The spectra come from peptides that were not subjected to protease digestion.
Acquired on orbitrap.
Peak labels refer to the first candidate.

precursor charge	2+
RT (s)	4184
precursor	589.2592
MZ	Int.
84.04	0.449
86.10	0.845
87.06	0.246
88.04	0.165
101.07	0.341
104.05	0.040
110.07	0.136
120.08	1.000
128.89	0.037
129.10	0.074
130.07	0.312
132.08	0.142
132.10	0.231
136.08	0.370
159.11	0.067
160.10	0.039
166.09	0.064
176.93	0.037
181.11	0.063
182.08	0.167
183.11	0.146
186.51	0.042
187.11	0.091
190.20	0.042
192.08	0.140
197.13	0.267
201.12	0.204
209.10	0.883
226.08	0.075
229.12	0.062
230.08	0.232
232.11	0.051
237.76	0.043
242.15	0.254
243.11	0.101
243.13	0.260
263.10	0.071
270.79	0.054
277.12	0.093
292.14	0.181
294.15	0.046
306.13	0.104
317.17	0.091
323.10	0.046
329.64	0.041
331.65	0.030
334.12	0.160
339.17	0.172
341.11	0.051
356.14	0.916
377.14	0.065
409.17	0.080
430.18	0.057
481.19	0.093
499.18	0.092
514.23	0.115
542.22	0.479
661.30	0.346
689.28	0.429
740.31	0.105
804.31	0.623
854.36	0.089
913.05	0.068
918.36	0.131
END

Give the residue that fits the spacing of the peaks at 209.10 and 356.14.
Between the peaks lies a gap of 147.04, matching methionine (M) with oxidation, for which the residue mass is 147.04.

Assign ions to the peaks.
y1+ = 132.10, b2+ = 209.10, b3+ = 356.14, b4+ = 542.22, b5+ = 689.28, b6+ = 804.31, b7+ = 918.36, y2-H2O+ = 242.15, y2-NH3+ = 243.13, b3-CH4SO+ = 292.14, b7-CH4SO+ = 854.36, a2+ = 181.11, a4+ = 514.23, DN internal = 230.08, NQ internal = 243.11, FD internal = 263.10, M(ox)W-CO internal = 306.13, M(ox)W internal = 334.12, FDN internal = 377.14, M(ox)WF internal = 481.19, Q-NH3 immonium = 84.04, L/I immonium = 86.10, N immonium = 87.06, D immonium = 88.04, Q immonium = 101.07, M immonium = 104.05, H immonium = 110.07, F immonium = 120.08

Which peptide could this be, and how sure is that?
AHM(ox)WFDNQI
Match confidence: 99%